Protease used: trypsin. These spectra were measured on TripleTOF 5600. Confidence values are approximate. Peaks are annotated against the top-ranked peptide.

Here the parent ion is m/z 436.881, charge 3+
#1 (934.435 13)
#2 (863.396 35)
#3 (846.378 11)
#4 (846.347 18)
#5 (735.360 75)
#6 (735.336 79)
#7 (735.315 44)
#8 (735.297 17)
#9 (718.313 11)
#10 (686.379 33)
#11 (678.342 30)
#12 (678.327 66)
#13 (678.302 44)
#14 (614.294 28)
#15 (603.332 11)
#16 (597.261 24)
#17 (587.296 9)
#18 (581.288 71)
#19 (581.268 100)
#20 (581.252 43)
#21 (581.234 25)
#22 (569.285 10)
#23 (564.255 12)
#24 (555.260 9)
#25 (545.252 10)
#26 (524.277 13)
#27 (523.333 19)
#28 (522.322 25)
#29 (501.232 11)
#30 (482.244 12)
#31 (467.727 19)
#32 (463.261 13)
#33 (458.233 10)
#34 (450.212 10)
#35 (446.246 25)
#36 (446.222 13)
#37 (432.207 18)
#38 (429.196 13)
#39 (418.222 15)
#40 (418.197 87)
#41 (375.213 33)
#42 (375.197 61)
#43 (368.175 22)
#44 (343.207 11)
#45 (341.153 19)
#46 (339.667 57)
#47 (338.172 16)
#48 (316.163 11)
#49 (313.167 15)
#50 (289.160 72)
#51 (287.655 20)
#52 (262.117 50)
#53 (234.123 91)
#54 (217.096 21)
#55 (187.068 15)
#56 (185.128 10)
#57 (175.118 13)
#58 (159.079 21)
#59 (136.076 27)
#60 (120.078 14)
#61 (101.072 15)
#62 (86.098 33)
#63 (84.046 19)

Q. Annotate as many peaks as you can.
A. 175.118 -> y1; 289.160 -> y2; 418.197 -> y3; 581.268 -> y4; 678.327 -> y5; 339.667 -> y5^2; 735.336 -> y6; 368.175 -> y6^2; 863.396 -> y7; 432.207 -> y7^2; 934.435 -> y8; 467.727 -> y8^2; 262.117 -> b2; 375.197 -> b3; 446.246 -> b4; 718.313 -> y6-NH3; 846.378 -> y7-NH3; 614.294 -> b6-NH3; 234.123 -> a2; 185.128 -> int IA; 86.098 -> immonium L/I; 101.072 -> immonium Q; 136.076 -> immonium Y

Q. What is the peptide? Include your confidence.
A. NFIAQGPYENR
Match confidence: confident

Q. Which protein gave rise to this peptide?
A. V-type proton ATPase subunit B, brain isoform (ATP6V1B2, P21281), residues 461 to 471.

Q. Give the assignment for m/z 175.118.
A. The peak at m/z 175.118 belongs to y1, i.e. the last residue (R), charge 1+.

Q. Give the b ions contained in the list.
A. b2, b3 and b4.

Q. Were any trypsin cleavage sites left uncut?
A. There are none.